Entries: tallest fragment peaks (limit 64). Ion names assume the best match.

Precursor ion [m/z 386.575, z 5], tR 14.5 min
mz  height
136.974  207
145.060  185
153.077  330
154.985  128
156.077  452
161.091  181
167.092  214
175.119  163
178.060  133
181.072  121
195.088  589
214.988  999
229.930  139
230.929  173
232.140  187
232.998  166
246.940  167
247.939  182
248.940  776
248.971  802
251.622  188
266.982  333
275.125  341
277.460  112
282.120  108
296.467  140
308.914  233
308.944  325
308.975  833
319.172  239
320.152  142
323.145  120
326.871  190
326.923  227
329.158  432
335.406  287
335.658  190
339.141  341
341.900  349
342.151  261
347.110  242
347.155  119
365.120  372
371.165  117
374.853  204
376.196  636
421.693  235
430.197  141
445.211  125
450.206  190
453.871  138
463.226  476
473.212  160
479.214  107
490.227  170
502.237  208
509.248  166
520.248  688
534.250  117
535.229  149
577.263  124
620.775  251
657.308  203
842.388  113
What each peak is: no assignments
Sequence: no confident match
Measured neutral mass: 1927.839 Da

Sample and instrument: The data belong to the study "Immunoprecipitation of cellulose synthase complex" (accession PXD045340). Source species: Arabidopsis thaliana. The sample: material: seedlings; genotype: expressing LTi6b-GFP; treatment: control bait LTi6b-GFP; time: 10 days old; extract: GFP-Trap immunoprecipitation, on-bead trypsin digest. The sample was digested using trypsin. Spectra were recorded on Q Exactive using HCD fragmentation.